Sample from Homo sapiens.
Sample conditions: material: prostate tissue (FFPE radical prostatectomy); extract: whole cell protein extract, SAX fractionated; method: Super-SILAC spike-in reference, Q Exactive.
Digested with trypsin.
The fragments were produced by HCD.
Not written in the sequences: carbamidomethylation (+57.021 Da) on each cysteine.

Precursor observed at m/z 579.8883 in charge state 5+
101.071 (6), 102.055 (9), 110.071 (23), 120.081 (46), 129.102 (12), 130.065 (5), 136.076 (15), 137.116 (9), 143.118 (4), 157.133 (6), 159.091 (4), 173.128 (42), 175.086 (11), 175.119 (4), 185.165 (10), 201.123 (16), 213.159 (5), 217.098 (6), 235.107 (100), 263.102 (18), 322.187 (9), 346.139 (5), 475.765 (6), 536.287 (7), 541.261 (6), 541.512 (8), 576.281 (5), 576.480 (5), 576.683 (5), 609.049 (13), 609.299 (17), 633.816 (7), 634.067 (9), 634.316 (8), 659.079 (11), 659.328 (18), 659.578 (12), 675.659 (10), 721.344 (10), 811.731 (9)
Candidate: DFTVSALHGDMDQKERDVIMREFR
Est. probability: 0.90
Calculated mass: 2894.3803 Da | Bond coverage: 8 of 23 | Taxon: Homo sapiens | Residues whose order the peaks leave open: D1-F2, T3-V4, S5-L7, G9-D12, Q13-D17, V18-E22
Labelled peaks: 175.119 -> y1, 322.187 -> y2, 475.765 -> y7^2+, 536.287 -> y12^3+, 675.659 -> y16^3+, 721.344 -> y17^3+, 811.731 -> y20^3+, 263.102 -> b2, 346.139 -> b3-H2O, 235.107 -> a2, 576.281 -> parent-H2O^5+, 576.480 -> parent-NH3^5+, 173.128 -> TV-CO internal, 185.165 -> VI-CO internal, 201.123 -> TV internal, 213.159 -> VI internal, 101.071 -> Imm-Q, 102.055 -> Imm-E, 110.071 -> Imm-H, 120.081 -> Imm-F, 576.683 -> parent-NH3^5+ iso1